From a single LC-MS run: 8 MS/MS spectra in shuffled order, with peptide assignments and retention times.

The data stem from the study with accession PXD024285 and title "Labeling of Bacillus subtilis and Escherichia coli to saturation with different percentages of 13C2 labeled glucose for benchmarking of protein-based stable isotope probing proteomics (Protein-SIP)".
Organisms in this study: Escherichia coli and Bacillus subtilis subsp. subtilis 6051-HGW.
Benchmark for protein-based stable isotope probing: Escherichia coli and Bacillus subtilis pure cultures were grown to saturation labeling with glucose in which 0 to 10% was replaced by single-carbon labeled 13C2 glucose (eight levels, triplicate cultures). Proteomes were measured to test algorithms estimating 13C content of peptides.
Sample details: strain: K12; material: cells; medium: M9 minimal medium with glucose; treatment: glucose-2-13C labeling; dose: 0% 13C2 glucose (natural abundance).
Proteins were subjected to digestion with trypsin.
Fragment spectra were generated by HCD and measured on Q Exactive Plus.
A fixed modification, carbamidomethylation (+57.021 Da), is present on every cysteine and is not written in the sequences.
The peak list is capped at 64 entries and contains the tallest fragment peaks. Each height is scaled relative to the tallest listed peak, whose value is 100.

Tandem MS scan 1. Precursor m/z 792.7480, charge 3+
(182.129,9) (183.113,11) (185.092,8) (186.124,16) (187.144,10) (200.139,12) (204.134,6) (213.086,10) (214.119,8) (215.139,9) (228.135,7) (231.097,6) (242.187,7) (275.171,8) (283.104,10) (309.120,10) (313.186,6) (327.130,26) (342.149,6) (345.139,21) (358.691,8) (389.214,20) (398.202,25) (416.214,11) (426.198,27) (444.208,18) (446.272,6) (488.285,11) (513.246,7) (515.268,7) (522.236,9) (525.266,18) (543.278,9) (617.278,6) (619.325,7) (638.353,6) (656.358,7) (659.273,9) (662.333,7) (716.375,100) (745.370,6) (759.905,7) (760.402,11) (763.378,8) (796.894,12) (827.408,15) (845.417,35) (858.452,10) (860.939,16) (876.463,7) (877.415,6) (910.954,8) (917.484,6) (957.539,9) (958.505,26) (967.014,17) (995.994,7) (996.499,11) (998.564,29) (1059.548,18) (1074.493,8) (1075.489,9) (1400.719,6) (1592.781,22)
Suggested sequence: ETNVVLKPGMTFTIEPMVNAGK (very strong)
Ion assignments:
186.124 → y2-H2O
187.144 → int TI-CO
204.134 → y2
213.086 → b2-H2O
214.119 → int NV
215.139 → int TI
231.097 → b2
242.187 → int LK
275.171 → y3
313.186 → int NVV
327.130 → b3-H2O
345.139 → b3
358.691 → y7^2+
389.214 → y4
416.214 → a4
426.198 → b4-H2O
444.208 → b4
488.285 → y5
513.246 → int PMVNA
525.266 → b5-H2O
543.278 → b5
619.325 → y6
638.353 → b6-H2O
656.358 → b6
716.375 → y7
796.894 → y15^2+
827.408 → y8-H2O
845.417 → y8
860.939 → y16^2+
917.484 → y17^2+
958.505 → y9
967.014 → y18^2+
1059.548 → y10
1400.719 → b13-H2O
1592.781 → y15
Eluted at 120.1 min

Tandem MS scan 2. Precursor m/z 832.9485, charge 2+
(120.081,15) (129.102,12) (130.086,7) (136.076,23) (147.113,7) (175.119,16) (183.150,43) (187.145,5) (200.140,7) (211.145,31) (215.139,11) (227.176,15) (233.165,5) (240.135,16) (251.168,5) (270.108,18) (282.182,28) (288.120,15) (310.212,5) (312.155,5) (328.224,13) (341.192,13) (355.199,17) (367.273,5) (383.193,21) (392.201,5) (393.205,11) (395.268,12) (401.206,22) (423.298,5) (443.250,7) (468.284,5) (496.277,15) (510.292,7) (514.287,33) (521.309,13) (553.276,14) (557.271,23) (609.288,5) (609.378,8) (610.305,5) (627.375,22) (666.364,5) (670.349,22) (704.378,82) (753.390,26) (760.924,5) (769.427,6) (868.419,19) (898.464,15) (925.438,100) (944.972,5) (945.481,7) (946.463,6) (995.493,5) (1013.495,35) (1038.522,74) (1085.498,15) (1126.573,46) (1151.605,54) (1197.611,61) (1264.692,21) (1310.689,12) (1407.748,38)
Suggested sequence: GSLPIALDEVITDGHK (very strong)
Ion assignments:
129.102 → y1-H2O
130.086 → y1-NH3
147.113 → y1
240.135 → b3-H2O
282.182 → int PIA
341.192 → y3
355.199 → b4
395.268 → int LPIA
443.250 → int EVIT
468.284 → b5
510.292 → int PIALD
521.309 → b6-H2O
557.271 → y5
670.349 → y6
704.378 → y13^2+
760.924 → y14^2+
769.427 → y7
898.464 → y8
995.493 → y9-H2O
1013.495 → y9
1126.573 → y10
1197.611 → y11
1310.689 → y12
1407.748 → y13
Eluted at 121.0 min

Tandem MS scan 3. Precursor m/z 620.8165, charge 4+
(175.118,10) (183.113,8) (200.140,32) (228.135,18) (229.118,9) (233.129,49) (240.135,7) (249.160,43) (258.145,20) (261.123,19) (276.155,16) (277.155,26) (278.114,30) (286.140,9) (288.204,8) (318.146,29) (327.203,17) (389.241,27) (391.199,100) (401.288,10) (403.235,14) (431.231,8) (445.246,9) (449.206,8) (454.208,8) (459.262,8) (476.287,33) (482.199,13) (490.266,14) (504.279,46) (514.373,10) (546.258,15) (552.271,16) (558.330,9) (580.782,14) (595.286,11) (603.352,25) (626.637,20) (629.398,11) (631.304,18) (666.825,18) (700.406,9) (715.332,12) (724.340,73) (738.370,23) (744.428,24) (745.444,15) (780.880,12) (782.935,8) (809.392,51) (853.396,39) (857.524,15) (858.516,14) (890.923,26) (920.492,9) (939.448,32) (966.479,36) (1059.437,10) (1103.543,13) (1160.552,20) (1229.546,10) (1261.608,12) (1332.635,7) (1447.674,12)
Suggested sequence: LYNIVPYGIDATGHIDYADLEK (very strong)
Ion assignments:
200.140 → int NI-CO
228.135 → int NI
229.118 → int ID
233.129 → int PY-CO
249.160 → a2
258.145 → y2-H2O
261.123 → int PY
276.155 → y2
277.155 → b2
278.114 → int YN
286.140 → int GID
318.146 → int PYG
327.203 → int NIV
389.241 → y3
391.199 → b3
431.231 → int PYGI
449.206 → int YGID
476.287 → a4
490.266 → int YNIV
504.279 → b4
546.258 → int PYGID
552.271 → y9^2+
580.782 → y10^2+
603.352 → b5
626.637 → y17^3+
631.304 → y11^2+
666.825 → y12^2+
700.406 → b6
715.332 → y13-H2O^2+
724.340 → y13^2+
738.370 → y6
780.880 → y14^2+
809.392 → y15^2+
853.396 → y7
890.923 → y16^2+
920.492 → b8
939.448 → y17^2+
966.479 → y8
1103.543 → y9
1160.552 → y10
1261.608 → y11
1332.635 → y12
1447.674 → y13
Likely co-fragmented peptide: GPIEFSNQELDDLIIR (3+), giving y1 175.118, y2 288.204, y3 401.288, y4 514.373, y5 629.398, y6 744.428
Eluted at 121.1 min

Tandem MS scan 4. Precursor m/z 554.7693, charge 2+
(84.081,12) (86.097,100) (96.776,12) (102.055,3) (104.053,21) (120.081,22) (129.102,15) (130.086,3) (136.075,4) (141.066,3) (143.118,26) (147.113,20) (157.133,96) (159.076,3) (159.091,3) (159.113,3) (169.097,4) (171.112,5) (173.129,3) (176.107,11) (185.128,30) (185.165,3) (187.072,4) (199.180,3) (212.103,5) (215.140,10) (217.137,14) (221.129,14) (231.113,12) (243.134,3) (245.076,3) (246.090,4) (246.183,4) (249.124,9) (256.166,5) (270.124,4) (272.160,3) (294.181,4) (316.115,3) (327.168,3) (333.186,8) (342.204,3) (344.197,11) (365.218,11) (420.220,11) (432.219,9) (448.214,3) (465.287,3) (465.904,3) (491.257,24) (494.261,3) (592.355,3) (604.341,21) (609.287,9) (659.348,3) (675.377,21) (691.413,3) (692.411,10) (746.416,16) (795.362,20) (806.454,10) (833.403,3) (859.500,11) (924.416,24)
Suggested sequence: AIEWDEAFK (very strong)
Ion assignments:
84.081 → imm. K-NH3
86.097 → imm. L/I
102.055 → imm. E
120.081 → imm. F
129.102 → y1-H2O
130.086 → y1-NH3
147.113 → y1
157.133 → a2
159.091 → imm. W
185.128 → b2
215.140 → int IE-CO
243.134 → int IE
245.076 → int DE
294.181 → y2
316.115 → int DEA
365.218 → y3
494.261 → y4
609.287 → y5
795.362 → y6
924.416 → y7
Eluted at 89.1 min

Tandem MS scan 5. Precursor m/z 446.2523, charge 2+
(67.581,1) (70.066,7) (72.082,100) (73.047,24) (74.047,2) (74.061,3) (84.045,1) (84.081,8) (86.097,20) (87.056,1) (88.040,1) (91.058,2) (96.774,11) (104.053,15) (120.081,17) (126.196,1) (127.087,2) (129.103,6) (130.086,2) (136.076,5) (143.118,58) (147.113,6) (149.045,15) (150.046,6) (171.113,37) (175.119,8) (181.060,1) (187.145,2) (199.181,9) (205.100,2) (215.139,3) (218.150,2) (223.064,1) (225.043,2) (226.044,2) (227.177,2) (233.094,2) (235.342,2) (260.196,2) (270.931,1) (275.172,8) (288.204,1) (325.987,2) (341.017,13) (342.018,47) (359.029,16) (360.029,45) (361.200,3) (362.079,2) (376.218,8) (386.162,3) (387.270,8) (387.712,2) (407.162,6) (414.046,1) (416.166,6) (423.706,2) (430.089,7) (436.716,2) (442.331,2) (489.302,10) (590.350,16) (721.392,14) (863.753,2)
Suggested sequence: VAMTLTGAK (very strong)
Ion assignments:
72.082 → imm. V
74.061 → imm. T
84.081 → imm. K-NH3
86.097 → imm. L/I
104.053 → imm. M
129.103 → y1-H2O
130.086 → y1-NH3
143.118 → a2
147.113 → y1
171.113 → b2
187.145 → int TL-CO
205.100 → int MT-CO
215.139 → int TL
218.150 → y2
233.094 → int MT
275.172 → y3
361.200 → y7^2+
376.218 → y4
387.712 → y8-H2O^2+
489.302 → y5
590.350 → y6
721.392 → y7
Eluted at 59.7 min

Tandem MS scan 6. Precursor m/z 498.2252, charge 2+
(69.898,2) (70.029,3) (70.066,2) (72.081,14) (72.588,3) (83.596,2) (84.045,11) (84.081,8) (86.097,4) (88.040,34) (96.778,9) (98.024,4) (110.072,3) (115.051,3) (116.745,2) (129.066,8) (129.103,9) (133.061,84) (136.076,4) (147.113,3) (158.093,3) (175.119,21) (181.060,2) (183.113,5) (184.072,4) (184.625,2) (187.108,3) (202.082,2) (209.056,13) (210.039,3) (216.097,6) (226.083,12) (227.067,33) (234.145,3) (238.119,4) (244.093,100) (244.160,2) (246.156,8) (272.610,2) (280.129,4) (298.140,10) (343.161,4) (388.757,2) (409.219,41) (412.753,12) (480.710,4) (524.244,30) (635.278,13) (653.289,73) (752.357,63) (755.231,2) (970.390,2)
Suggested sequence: DQVEDYAR (very strong)
Ion assignments:
72.081 → imm. V
84.045 → imm. E-H2O
88.040 → a1
136.076 → imm. Y
158.093 → y1-NH3
175.119 → y1
216.097 → a2
226.083 → b2-H2O
227.067 → b2-NH3
244.093 → b2
246.156 → y2
343.161 → b3
409.219 → y3
524.244 → y4
635.278 → y5-H2O
653.289 → y5
752.357 → y6
Eluted at 48.9 min

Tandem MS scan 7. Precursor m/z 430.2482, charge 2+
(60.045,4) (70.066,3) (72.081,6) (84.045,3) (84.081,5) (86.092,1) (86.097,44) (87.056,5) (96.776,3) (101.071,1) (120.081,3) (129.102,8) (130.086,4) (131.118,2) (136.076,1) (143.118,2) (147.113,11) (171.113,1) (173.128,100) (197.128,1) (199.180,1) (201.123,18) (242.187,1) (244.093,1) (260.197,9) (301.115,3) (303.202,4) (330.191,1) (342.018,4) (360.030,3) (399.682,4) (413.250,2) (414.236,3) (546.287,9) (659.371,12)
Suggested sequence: SLIDQGVK (strong)
Ion assignments:
60.045 → a1
72.081 → imm. V
84.045 → imm. Q-NH3
84.081 → imm. K-NH3
86.097 → imm. L/I
101.071 → imm. Q
129.102 → y1-H2O
130.086 → y1-NH3
147.113 → y1
173.128 → a2
201.123 → b2
244.093 → int DQ
301.115 → int DQG
303.202 → y3
330.191 → y6^2+
413.250 → y4-H2O
414.236 → y4-NH3
546.287 → y5
659.371 → y6
Eluted at 59.3 min

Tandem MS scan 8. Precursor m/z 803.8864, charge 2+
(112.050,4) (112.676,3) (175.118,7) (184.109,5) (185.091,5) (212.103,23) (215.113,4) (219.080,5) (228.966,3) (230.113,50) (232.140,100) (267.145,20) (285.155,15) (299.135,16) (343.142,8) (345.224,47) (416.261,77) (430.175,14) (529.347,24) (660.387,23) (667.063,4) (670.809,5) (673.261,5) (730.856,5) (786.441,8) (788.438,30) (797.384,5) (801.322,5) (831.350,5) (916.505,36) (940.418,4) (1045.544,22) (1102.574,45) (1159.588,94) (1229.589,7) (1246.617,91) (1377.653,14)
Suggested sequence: AGTMSGGEQQMLAIGR (very strong)
Ion assignments:
175.118 → y1
212.103 → b3-H2O
215.113 → y2-NH3
219.080 → int MS
230.113 → b3
232.140 → y2
343.142 → b4-H2O
345.224 → y3
416.261 → y4
430.175 → b5-H2O
529.347 → y5
660.387 → y6
673.261 → b8-H2O
730.856 → y14-H2O^2+
788.438 → y7
801.322 → b9-H2O
916.505 → y8
1045.544 → y9
1102.574 → y10
1159.588 → y11
1229.589 → y12-NH3
1246.617 → y12
1377.653 → y13
Eluted at 76.0 min